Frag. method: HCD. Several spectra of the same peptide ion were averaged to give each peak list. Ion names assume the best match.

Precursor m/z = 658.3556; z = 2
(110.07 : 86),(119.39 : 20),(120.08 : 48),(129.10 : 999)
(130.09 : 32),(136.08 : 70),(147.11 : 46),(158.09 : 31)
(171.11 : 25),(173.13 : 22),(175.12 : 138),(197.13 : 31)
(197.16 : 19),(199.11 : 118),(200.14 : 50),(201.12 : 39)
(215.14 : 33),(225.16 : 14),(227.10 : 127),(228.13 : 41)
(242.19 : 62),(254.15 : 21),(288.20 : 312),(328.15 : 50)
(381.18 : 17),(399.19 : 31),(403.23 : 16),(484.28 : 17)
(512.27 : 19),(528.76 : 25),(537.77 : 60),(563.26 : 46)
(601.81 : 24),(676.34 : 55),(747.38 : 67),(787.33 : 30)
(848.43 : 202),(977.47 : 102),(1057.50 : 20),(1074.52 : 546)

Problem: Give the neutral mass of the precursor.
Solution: Taking the proton mass 1.00728 off the m/z and then multiplying by 2 gives 1314.697 Da.

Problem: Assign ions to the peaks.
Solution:
  175.12 y1 +R
  288.20 y2 +L
  403.23 y3 +D
  563.26 y4 +C[Carbamidomethyl]
  676.34 y5 +L
  747.38 y6 +A
  848.43 y7 +T
  977.47 y8 +E
  1074.52 y9 +P
  537.77 y9++
  601.81 y10++ +K
  242.19 b2 +IK
  158.09 y1-NH3
  1057.50 y9-NH3
  528.76 y9-H2O++
  225.16 b2-NH3
  199.11 int PE-CO
  227.10 int PE
  328.15 int PET
  399.19 int PETA
  512.27 int PETAL

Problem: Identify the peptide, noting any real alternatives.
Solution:
- IKPETALC[Carbamidomethyl]DLR (99%)

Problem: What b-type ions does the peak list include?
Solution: b2.

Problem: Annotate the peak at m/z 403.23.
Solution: That peak, m/z 403.23, is y3: the last 3 residues (DLR), charge 1+.